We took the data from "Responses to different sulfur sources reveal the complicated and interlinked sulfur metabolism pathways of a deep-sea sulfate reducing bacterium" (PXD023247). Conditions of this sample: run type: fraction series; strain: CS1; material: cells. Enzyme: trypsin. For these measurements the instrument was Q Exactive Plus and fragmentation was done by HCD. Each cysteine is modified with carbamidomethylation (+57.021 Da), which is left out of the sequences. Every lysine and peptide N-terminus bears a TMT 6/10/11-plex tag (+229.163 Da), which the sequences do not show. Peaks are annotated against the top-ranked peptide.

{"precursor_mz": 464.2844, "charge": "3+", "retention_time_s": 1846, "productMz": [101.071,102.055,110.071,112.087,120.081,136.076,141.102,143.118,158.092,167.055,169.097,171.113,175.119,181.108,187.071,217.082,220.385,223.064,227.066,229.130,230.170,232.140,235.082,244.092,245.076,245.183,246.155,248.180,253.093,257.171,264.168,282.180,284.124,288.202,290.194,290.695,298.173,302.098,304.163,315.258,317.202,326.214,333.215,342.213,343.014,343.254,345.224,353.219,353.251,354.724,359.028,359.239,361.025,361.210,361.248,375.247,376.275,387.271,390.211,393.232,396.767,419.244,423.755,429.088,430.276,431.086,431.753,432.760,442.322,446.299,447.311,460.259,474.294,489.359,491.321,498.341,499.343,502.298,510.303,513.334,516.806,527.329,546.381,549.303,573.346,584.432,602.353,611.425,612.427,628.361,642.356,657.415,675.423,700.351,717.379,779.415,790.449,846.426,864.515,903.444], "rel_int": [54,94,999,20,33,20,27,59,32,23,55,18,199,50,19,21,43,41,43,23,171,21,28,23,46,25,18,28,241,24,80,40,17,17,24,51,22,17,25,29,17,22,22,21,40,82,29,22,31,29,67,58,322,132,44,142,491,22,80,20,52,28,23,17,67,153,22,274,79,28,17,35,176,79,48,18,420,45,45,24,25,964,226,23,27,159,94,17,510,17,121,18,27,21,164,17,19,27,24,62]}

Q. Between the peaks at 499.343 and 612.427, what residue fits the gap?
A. They sit 113.084 apart, and that matches leucine or isoleucine (L/I) (residue mass 113.084).

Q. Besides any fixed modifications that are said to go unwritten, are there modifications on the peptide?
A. Modifications to report: none.

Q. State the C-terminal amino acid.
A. Residue: arginine (R).

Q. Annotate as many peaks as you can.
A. 175.119 [y1 +R]; 246.155 [y2 +A]; 359.239 [y3 +L]; 430.276 [y4 +A]; 527.329 [y5 +P]; 264.168 [y5++]; 642.356 [y6 +D]; 779.415 [y7 +H]; 390.211 [y7++]; 298.173 [y8+++ +I]; 343.254 [b1 +L]; 442.322 [b2 +V]; 499.343 [b3 +G]; 612.427 [b4 +I]; 375.247 [b5++ +H]; 864.515 [b6 +D]; 432.760 [b6++]; 516.806 [b8++ +PA]; 573.346 [b9++ +L]; 158.092 [y1-NH3]; 229.130 [y2-NH3]; 342.213 [y3-NH3]; 510.303 [y5-NH3]; 423.755 [b6-H2O++]; 315.258 [a1]; 584.432 [a4]; 141.102 [int PA-CO]; 143.118 [int GI-CO]; 169.097 [int PA]; 171.113 [int GI]; 253.093 [int HD]; 282.180 [int PAL]; 284.124 [int DPA]; 353.219 [int PALA]; 110.071 [imm(H)]; 112.087 [imm(R-NH3)]; 230.170 [tag ion]

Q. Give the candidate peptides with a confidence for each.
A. LVGIHDPALAR (99%)